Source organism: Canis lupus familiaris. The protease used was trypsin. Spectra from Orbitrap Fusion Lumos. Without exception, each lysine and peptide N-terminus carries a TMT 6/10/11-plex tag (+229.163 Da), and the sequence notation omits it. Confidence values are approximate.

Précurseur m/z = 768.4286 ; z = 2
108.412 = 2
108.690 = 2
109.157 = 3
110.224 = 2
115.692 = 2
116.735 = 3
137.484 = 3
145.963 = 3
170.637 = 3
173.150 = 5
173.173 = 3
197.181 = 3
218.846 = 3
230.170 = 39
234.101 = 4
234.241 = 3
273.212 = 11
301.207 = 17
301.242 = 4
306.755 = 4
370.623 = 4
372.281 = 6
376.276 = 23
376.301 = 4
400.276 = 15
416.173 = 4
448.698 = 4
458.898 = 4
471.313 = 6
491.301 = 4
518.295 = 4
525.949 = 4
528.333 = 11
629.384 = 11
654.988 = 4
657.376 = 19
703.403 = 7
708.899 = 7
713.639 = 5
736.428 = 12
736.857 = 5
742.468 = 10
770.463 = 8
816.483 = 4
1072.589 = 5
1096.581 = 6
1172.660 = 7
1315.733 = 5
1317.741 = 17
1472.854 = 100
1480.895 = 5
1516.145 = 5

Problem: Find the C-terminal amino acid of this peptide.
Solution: Lysine, symbol K.

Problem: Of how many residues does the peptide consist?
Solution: Peptide length = 9 residues.

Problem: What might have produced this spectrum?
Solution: AVQEIM[Oxidation]QDK (0.99)

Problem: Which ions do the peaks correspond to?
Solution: 376.276 (y1), 491.301 (y2), 301.207 (b1), 400.276 (b2), 528.333 (b3), 657.376 (b4), 770.463 (b5), 1072.589 (y7-CH4SO), 1096.581 (b8-CH4SO), 273.212 (a1), 372.281 (a2), 629.384 (a4), 742.468 (a5), 736.428 (precursor-CH4SO++), 230.170 (tag ion)

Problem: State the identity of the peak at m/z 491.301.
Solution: The peak at m/z 491.301 is y2: the last 2 residues (DK), charge 1+.

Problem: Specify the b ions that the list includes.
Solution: b1, b2, b3, b4 and b5.

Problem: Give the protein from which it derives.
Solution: Trifunctional purine biosynthetic protein adenosine-3 (LOC100856570, A0A8C0MJZ0), residues 201 to 209; it is shared, with other genes numbering 1.

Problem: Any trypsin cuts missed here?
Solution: There are none.